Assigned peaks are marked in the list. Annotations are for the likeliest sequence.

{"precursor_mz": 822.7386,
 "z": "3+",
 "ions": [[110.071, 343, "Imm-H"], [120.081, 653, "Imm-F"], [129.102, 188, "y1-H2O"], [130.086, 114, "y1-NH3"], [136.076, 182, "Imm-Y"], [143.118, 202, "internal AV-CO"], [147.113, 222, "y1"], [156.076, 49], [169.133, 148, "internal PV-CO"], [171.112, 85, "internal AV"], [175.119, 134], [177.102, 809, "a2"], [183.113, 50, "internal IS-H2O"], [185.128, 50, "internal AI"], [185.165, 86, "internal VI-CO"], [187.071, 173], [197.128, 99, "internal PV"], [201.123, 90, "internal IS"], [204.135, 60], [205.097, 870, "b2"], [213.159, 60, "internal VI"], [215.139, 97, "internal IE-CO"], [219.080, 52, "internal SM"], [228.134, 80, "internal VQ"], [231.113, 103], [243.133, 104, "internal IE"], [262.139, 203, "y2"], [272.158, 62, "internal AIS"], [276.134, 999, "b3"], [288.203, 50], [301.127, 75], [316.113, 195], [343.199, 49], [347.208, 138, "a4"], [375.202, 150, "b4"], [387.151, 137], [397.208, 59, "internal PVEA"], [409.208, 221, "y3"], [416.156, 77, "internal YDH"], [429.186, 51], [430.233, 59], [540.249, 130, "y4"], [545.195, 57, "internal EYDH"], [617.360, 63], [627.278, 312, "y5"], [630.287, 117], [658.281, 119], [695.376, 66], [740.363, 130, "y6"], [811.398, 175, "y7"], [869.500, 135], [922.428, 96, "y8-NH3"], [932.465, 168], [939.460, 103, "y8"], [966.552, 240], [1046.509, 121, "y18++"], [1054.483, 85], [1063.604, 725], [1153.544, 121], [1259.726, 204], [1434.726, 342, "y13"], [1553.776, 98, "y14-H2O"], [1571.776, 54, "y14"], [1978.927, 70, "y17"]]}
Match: GFAVIEYDHPVEAVQAISMFDK
Certainty: 99%
PTMs: none; Formula: C113H168N26O34S; Theoretical neutral mass: 2465.1937 Da; Precursor error: +0.1 ppm; Intensity explained: 72%; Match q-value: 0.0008; Measured neutral mass: 2465.194 Da; Order not shown by the fragments: G1-F2, E6-D8, P10-V14

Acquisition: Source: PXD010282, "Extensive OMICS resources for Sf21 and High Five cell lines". Species listed for the study: Spodoptera frugiperda and Trichoplusia ni. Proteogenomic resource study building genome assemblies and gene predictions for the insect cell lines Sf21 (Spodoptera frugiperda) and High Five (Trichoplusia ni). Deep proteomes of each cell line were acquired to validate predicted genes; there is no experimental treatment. The sample: strain: Sf21; material: cells; extract: tryptic peptides, high pH reversed-phase prefractionated; method: MaxQuant Andromeda peak list, HCD FTMS. The peptides result from digestion with trypsin. Where isotope peaks gave a fragment's charge, it was converted to its singly charged m/z.